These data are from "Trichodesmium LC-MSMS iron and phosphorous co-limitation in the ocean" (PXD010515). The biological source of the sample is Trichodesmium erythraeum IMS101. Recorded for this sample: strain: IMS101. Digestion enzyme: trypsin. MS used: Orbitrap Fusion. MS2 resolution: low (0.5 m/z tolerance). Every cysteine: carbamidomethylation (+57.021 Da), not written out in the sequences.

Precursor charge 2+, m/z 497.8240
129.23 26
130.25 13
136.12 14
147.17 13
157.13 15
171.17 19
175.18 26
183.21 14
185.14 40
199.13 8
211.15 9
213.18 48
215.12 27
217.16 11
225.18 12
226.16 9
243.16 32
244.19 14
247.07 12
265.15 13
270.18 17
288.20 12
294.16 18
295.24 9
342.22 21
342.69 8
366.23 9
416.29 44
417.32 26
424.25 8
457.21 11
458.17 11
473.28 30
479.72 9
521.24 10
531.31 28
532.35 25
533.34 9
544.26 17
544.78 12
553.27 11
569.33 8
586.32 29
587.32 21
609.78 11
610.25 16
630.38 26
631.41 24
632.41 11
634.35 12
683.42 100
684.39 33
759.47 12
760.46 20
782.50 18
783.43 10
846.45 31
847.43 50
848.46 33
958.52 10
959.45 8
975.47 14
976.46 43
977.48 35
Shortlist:
  VLVPIAQVR, probability 0.99
Theoretical neutral mass: 993.6335 Da; Bond coverage: 5 of 8; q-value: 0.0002; Protein match: Putative RNA methylase (Tery_0249, Q119T9); Position in protein: 57-65; Organism: Trichodesmium erythraeum; Observed mass: 993.633 Da
Fragment assignments:
157.13 y1-H2O
175.18 y1
185.14 a2
213.18 b2
294.16 b3-H2O or y5²⁺
342.22 y6²⁺
473.28 y4
569.33 y5-NH3
586.32 y5
683.42 y6
684.39 y6+i
782.50 y7
783.43 y7+i